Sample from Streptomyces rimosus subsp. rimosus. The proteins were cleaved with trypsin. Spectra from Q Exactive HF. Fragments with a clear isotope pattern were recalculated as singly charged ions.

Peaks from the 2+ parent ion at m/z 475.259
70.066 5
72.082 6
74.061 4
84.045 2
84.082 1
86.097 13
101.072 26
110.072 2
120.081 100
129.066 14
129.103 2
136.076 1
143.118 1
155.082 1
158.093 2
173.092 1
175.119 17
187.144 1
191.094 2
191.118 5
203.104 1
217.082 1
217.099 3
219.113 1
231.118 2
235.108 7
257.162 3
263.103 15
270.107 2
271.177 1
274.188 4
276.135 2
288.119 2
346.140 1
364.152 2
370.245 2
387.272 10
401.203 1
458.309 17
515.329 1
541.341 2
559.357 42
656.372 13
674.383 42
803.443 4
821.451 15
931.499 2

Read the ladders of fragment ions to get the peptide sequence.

The precursor's neutral mass is 948.503 Da, given m/z 475.259 and charge 2+.

y ladder, read from the C-terminal end, beginning with water plus a proton (19.018):
y1 175.119: +156.101 = R
y2 274.188: +99.069 = V
y3 387.272: +113.084 = L/I
y4 458.309: +71.037 = A
y5 559.357: +101.048 = T
y6 674.383: +115.026 = D
y7 821.451: +147.068 = F
Mass difference, last y ion to MH+: 128.06 = a gap consistent with Q, or A + G

The b series goes from the N-terminus, and its starting value is a proton (1.007):
b 129.066: +128.059 = a gap consistent with Q, or A + G
b 276.135: +147.069 = F

Result: [gap 128.059]FDTALVR, incomplete where a mass is shown. L = Leu or Ile.

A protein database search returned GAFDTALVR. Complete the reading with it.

- GA: calculated 128.059, observed 128.059
Calculated mass 948.503 Da; observed 948.503 Da.

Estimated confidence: secure
Peak identities: {"175.12": "y1", "274.19": "y2", "387.27": "y3", "458.31": "y4", "559.36": "y5", "674.38": "y6", "821.45": "y7", "129.07": "b2", "276.14": "b3", "158.09": "y1-NH3", "257.16": "y2-NH3", "370.25": "y3-NH3", "541.34": "y5-H2O", "271.18": "y5-H2O++", "656.37": "y6-H2O", "803.44": "y7-H2O", "101.07": "a2", "155.08": "TA-H2O internal", "173.09": "TA internal", "191.12": "AF-CO internal", "217.08": "DT internal", "219.11": "AF internal", "235.11": "FD-CO internal", "263.10": "FD internal", "270.11": "DTA-H2O internal", "288.12": "DTA internal", "346.14": "FDT-H2O internal", "364.15": "FDT internal", "401.20": "DTAL internal", "72.08": "Imm-V", "74.06": "Imm-T", "86.10": "Imm-L/I", "120.08": "Imm-F"}